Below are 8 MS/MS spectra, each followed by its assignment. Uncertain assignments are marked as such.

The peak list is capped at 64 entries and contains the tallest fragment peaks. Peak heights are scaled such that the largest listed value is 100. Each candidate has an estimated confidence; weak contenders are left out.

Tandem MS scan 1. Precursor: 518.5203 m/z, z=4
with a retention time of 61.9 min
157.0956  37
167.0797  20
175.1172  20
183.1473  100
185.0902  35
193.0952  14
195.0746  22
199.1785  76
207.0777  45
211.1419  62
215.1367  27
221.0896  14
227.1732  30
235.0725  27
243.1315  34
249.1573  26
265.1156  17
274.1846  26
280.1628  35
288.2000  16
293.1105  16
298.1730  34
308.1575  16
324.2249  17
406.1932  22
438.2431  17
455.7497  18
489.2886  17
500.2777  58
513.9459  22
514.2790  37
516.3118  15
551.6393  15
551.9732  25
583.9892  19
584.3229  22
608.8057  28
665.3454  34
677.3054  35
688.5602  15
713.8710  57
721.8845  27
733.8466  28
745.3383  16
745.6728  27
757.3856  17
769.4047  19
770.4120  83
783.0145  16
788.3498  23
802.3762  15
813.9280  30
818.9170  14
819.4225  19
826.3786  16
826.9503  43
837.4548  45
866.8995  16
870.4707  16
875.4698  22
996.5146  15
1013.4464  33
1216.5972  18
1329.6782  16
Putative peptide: unknown

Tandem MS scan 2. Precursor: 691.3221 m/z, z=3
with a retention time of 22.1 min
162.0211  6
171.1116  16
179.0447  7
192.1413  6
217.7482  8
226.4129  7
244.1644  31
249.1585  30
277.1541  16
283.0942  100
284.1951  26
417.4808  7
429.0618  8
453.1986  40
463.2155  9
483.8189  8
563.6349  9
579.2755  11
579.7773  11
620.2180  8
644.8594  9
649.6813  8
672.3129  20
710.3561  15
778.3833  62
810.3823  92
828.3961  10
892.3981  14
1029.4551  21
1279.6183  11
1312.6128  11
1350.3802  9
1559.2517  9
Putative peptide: unidentified

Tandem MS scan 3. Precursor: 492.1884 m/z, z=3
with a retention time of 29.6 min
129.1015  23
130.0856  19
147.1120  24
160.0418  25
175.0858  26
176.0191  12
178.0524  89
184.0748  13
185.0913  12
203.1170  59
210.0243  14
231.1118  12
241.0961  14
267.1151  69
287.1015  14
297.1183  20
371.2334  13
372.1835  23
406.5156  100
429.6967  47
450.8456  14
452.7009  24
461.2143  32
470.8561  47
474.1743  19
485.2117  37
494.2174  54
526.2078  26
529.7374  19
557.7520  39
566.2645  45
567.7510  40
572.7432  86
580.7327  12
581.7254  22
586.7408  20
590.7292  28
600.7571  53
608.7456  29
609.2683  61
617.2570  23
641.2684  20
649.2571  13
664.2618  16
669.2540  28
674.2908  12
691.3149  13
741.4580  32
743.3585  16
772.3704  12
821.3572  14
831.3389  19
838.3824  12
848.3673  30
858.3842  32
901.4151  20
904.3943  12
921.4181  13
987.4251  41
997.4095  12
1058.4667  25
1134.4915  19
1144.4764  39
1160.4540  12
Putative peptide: none found

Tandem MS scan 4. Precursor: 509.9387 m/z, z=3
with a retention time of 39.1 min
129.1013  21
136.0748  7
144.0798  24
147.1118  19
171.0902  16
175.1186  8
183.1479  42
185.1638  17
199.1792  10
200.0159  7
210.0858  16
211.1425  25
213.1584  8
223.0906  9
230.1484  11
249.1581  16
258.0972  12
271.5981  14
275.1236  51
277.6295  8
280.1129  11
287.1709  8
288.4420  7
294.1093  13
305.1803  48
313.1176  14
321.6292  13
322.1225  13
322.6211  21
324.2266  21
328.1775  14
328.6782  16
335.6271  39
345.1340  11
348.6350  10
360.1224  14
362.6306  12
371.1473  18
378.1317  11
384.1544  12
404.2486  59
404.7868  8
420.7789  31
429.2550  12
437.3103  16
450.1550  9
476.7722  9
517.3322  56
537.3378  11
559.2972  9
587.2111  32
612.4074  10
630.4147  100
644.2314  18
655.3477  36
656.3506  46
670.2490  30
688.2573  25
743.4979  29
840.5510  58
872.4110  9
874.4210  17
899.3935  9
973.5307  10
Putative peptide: no confident match

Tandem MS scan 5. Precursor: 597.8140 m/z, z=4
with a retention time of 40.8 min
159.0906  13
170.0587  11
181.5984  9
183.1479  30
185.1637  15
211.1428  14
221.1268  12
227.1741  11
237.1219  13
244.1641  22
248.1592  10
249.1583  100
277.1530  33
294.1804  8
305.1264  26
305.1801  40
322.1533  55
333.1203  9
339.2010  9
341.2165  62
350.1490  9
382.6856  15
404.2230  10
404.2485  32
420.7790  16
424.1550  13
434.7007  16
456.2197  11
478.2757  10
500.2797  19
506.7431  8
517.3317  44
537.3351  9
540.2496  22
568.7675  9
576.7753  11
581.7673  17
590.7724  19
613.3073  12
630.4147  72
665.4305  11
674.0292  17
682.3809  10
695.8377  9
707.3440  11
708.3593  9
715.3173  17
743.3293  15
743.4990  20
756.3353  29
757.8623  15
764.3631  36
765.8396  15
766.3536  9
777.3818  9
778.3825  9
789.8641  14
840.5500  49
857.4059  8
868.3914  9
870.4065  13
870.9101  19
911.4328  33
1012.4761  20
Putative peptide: no peptide assigned

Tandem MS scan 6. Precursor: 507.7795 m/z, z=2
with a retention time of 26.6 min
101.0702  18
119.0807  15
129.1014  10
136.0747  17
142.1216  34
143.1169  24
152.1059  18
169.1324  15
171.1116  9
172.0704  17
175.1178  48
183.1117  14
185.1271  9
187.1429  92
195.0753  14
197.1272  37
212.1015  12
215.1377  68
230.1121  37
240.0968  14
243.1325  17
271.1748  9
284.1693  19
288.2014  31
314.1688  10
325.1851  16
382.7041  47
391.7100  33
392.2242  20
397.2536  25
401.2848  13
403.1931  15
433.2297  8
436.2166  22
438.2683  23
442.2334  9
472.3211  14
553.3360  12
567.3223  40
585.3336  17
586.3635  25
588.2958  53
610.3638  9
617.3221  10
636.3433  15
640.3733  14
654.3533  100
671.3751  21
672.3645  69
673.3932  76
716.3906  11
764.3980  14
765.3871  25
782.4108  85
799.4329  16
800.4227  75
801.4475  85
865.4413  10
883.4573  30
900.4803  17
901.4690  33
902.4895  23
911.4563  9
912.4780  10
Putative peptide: none found

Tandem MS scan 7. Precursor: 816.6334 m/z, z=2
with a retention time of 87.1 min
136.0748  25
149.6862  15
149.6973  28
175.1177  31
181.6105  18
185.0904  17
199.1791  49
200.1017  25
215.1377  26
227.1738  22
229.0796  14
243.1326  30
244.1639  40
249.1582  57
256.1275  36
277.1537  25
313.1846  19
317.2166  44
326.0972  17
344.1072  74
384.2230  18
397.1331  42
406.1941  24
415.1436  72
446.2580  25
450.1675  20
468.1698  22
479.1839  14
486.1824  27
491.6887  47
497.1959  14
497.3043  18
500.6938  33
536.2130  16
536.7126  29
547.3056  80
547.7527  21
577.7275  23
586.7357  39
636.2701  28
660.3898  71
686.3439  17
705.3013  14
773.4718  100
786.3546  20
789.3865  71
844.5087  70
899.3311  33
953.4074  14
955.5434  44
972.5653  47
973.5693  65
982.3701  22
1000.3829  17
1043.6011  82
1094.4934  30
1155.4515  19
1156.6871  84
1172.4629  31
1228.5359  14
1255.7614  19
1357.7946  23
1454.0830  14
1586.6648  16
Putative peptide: not identified

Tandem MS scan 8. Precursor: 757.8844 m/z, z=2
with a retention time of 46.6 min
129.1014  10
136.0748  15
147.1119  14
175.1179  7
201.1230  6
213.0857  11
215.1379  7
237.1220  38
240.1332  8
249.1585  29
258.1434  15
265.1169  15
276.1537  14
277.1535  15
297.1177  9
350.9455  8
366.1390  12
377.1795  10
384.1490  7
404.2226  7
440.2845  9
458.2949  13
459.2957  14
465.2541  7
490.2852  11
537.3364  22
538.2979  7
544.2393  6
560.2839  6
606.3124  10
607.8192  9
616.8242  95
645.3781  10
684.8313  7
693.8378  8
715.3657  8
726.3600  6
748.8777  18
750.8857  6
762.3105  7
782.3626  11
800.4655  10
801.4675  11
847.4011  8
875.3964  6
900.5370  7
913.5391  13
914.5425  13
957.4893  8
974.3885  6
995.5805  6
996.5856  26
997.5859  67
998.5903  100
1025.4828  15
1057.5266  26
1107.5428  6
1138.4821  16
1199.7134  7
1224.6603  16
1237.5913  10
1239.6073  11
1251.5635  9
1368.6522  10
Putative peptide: no reliable match

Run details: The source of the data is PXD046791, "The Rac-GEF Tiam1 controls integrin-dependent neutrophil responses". Organism: Mus musculus. GST-Rac1-G15A pull-down on glutathione beads from fMLP-treated neutrophils; short SDS-PAGE, in-gel trypsin digestion, high-pH reversed-phase fractionation into four fractions (Oasis HLB tips); nanoLC-MS/MS on Orbitrap with FAIMS-Pro. The sample was digested using trypsin. Mass spectrometer Orbitrap Fusion Lumos, fragmentation HCD.